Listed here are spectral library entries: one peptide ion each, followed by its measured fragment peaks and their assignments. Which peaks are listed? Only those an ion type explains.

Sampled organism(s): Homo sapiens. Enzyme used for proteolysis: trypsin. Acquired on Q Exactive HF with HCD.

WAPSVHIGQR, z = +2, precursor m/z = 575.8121
157.097,3.5 [int PS-CO]
159.092,11.2 [immonium W]
167.082,6.1 [int PS-H2O]
175.119,9.2 [y1]
185.092,9.1 [int PS]
230.129,22.0 [a2]
258.124,11.1 [b2]
305.675,12.8 [y5++]
355.209,8.1 [y6++]
360.199,19.2 [y3]
398.725,11.3 [y7++]
421.219,8.5 [int PSVH]
438.246,5.1 [y8-H2O++]
447.251,100.0 [y8++]
473.283,20.4 [y4]
482.770,11.5 [y9++]
534.303,4.6 [int PSVHI]
567.296,16.3 [p-NH3++]
610.342,34.2 [y5]
709.410,10.7 [y6]
796.442,17.7 [y7]
893.495,64.6 [y8]
964.534,5.6 [y9]
Conf.: 0.99

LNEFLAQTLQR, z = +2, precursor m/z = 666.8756
120.081,100.0 [immonium F]
158.092,9.8 [y1-NH3]
175.119,21.7 [y1]
303.177,10.7 [y2]
416.261,12.2 [y3]
517.309,21.8 [y4]
628.343,8.0 [y5-NH3]
645.367,29.1 [y5]
716.404,67.2 [y6]
829.490,36.3 [y7]
976.565,9.5 [y8]
Conf.: 0.90

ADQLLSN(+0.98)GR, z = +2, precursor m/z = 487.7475
158.092,5.9 [y1-NH3]
159.076,17.2 [a2]
175.119,38.2 [y1]
187.071,32.8 [b2]
214.155,7.8 [int QL-CO]
232.140,66.8 [y2]
242.150,6.2 [int QL]
244.093,21.9 [int DQ]
287.135,6.9 [a3]
297.119,5.6 [b3-H2O]
298.103,6.4 [b3-NH3]
315.130,55.8 [b3]
329.157,6.0 [y3-H2O]
330.140,7.0 [y3-NH3]
347.167,39.7 [y3]
357.177,7.8 [int DQL]
385.711,22.9 [y7-H2O++]
400.221,5.2 [a4]
417.171,6.1 [y4-NH3]
428.214,13.1 [b4]
434.199,100.0 [y4]
529.275,5.0 [y5-H2O]
547.283,96.5 [y5]
660.367,62.1 [y6]
771.400,11.4 [y7-NH3]
788.425,7.0 [y7]
Conf.: 0.98